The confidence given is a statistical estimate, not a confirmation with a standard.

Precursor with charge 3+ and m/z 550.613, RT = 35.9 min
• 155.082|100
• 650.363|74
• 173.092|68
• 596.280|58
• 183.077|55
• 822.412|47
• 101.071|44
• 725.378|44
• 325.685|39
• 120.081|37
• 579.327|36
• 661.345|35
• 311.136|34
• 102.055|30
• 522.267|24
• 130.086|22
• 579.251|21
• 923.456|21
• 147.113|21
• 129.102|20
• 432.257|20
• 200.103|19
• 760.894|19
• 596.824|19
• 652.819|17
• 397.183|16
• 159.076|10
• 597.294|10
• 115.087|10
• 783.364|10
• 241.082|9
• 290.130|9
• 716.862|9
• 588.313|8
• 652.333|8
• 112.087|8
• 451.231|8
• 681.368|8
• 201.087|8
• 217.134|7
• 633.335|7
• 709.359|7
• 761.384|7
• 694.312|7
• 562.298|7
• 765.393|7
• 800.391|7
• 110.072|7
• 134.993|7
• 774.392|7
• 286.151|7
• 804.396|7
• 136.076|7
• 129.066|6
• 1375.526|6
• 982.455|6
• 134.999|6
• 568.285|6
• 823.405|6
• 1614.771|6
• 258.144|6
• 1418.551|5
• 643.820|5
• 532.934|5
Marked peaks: {"101.071": "imm. Q", "102.055": "a1", "112.087": "imm. R-NH3", "120.081": "imm. F", "129.102": "y1-H2O", "130.086": "y1-NH3", "147.113": "y1", "159.076": "TG internal", "173.092": "a2", "183.077": "b2-H2O", "200.103": "AQ internal", "201.087": "b2", "258.144": "y2-H2O", "286.151": "ER internal", "311.136": "b3-H2O", "325.685": "y5++", "432.257": "y3", "562.298": "y4-NH3", "579.327": "y4", "588.313": "y10-NH3++", "596.280": "b5-H2O", "596.824": "y10++", "633.335": "y5-NH3", "650.363": "y5", "661.345": "y11++", "709.359": "b6-H2O", "716.862": "y12-NH3++", "725.378": "y12++", "760.894": "y13++", "765.393": "y6", "804.396": "y7-H2O", "822.412": "y7", "923.456": "y8", "982.455": "b9-H2O"}
Peptide call: EAQERLTGDAFREK 0.99
Monoisotopic mass: 1648.8169 Da
From protein: Thioredoxin domain-containing protein 12 (Txndc12, Q9CQU0)
Location: 151-164
Observed mass: 1648.817 Da

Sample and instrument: The biological material was derived from Mus musculus. Experimental condition: fraction: SAX fraction pH 11. enzyme=trypsin. How were the ions fragmented? By HCD.